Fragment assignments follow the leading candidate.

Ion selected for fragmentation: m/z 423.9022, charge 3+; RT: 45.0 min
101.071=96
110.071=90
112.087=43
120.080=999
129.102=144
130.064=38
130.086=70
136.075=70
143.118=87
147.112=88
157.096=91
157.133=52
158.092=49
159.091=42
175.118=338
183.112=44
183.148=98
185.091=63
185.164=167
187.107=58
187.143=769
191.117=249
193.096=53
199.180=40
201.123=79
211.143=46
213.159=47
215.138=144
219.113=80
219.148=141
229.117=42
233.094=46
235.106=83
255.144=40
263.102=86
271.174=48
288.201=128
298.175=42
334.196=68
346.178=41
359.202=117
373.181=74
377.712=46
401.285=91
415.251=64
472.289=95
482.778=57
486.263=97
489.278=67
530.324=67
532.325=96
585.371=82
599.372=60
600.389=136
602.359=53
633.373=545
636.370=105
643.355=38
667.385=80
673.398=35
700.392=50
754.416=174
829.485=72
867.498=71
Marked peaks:
imm(F) 120.080
y1 175.118
a2 191.117
y6 754.416
y2 288.201
imm(H) 110.071
b2 219.113
y5 667.385
y7 867.498
y5++ 334.196
y4 530.324
y8++ 482.778
y1-NH3 158.092
y2-NH3 271.174
y6++ 377.712
imm(R-NH3) 112.087
SPL internal 298.175
Likeliest peptide: AFSPLSHLEIR
Confidence: 99%
Alternatives: n/a
Monoisotopic mass: 1268.6877 Da | Precursor mass error: -2.3 ppm | Explained intensity: 36% | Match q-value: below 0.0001 | Order not shown by the fragments: A1-F2, L8-E9

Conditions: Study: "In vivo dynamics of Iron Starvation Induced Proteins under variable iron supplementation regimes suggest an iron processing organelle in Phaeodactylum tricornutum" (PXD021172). Source species: Phaeodactylum tricornutum. The proteins had been digested by trypsin. These spectra were measured on Q Exactive Plus.